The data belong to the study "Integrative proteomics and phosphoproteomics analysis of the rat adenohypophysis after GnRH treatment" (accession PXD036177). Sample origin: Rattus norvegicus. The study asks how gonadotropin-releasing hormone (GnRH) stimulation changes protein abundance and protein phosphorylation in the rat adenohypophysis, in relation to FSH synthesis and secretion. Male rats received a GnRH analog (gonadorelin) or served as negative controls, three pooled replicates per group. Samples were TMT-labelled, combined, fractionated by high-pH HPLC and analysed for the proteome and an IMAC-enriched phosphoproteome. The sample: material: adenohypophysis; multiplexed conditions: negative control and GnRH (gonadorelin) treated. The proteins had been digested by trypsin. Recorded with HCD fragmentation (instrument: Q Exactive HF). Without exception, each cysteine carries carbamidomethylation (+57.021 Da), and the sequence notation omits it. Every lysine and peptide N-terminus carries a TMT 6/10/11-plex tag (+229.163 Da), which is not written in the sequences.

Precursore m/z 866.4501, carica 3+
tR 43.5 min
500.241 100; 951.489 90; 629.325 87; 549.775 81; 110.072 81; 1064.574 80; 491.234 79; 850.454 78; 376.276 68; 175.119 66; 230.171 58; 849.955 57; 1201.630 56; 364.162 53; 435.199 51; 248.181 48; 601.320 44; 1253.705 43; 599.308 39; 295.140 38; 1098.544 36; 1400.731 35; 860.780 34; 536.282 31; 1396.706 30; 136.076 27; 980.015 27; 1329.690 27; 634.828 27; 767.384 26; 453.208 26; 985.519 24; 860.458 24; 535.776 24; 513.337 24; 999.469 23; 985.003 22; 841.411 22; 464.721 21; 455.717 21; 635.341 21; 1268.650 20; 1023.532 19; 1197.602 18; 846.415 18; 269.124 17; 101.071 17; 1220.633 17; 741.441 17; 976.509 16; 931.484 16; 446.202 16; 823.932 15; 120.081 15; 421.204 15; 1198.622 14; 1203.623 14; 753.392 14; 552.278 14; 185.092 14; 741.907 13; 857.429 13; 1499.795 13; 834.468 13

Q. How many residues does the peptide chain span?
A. Length: 21 residues.

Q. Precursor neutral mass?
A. It is 2596.328 Da, since (m/z − 1.00728) × 3 gives that value.

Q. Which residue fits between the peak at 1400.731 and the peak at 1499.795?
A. With a residue mass of 99.068, valine (V) matches the gap of 99.064.

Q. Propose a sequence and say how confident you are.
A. FHDPDSAVVAQHLTNTVFVDR (prob. 99%)

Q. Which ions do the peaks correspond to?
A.
| m/z | ion |
|---|---|
| 101.071 | imm(Q) |
| 110.072 | imm(H) |
| 120.081 | imm(F) |
| 175.119 | y1 |
| 230.171 | whole tag |
| 421.204 | b5^2 |
| 455.717 | b6-H2O^2 |
| 464.721 | b6^2 |
| 491.234 | b7-H2O^2 |
| 500.241 | b7^2 |
| 536.282 | y4 |
| 549.775 | b8^2 |
| 599.308 | b9^2 |
| 601.320 | y10^2 |
| 629.325 | b3 |
| 634.828 | b10^2 |
| 767.384 | b12^2 |
| 823.932 | b13^2 |
| 841.411 | b5 |
| 860.780 | precursor-NH3^3 |
| 931.484 | b15^2 |
| 951.489 | y8 |
| 976.509 | y18-NH3^2 |
| 985.003 | y18^2 |
| 999.469 | b7 |
| 1064.574 | y9 |
| 1098.544 | b8 |
| 1197.602 | b9 |
| 1201.630 | y10 |
| 1268.650 | b10 |
| 1329.690 | y11 |
| 1396.706 | b11 |
| 1400.731 | y12 |
| 1499.795 | y13 |

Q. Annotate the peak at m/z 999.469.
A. m/z 999.469 is identified as b7, representing the first 7 residues (FHDPDSA), charge 1+.

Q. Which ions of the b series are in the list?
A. b3, b5, b6, b7, b8, b9, b10, b11, b12, b13 and b15.

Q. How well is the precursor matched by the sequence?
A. The m/z should be 866.4485 in theory, so the error is +1.8 ppm.

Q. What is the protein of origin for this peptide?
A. Serine and arginine rich splicing factor 11 (Srsf11, A0ABK0LAC0), residues 112 to 132.